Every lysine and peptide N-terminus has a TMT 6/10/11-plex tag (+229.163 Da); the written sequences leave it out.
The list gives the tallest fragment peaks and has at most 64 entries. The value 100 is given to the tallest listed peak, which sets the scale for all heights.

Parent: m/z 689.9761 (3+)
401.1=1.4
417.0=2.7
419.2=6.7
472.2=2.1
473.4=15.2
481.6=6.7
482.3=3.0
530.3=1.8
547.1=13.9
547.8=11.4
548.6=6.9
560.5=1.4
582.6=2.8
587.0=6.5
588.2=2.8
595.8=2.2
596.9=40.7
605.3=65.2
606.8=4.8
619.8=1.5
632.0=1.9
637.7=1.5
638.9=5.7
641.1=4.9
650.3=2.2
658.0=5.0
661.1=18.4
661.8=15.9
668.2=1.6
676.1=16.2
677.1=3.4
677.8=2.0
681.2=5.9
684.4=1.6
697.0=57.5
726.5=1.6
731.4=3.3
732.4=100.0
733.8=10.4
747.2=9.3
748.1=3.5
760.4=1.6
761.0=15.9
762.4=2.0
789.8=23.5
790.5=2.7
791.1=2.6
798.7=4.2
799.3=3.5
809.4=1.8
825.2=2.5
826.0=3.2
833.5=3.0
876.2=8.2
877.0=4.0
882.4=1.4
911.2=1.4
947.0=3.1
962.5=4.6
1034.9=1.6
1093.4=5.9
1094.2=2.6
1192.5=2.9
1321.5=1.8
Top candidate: QQM(+15.99)AEEMVEAAGEDER
How sure: 0.98
Modified residues: oxidation on M3; Formula: C79[13C]4H135N22[15N]O34S2; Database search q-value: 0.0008; Measured neutral mass: 2066.906 Da; Residues whose order the peaks leave open: Q1-E6, D14-R16
Fragment annotation: 419.2 y3 | 676.1 y6 | 747.2 y7 | 876.2 y8 | 962.5 b6 | 1093.4 b7 | 547.1 b7++ | 1192.5 b8 | 596.9 b8++ | 1321.5 b9 | 661.1 b9++ | 697.0 b10++ | 732.4 b11++ | 761.0 b12++ | 825.2 b13++ | 605.3 y5 or a3 | 677.1 y6 isotope | 748.1 y7 isotope

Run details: Sample species: Homo sapiens. Sample details: material: nuclear lysate; extract: streptavidin enrichment of biotin-tagged chromatin proteins. Proteolysis was carried out with trypsin. The measurements used LTQ Orbitrap as the mass spectrometer and CID for fragmentation. Fragments were measured at unit resolution, so match them within 0.5 m/z.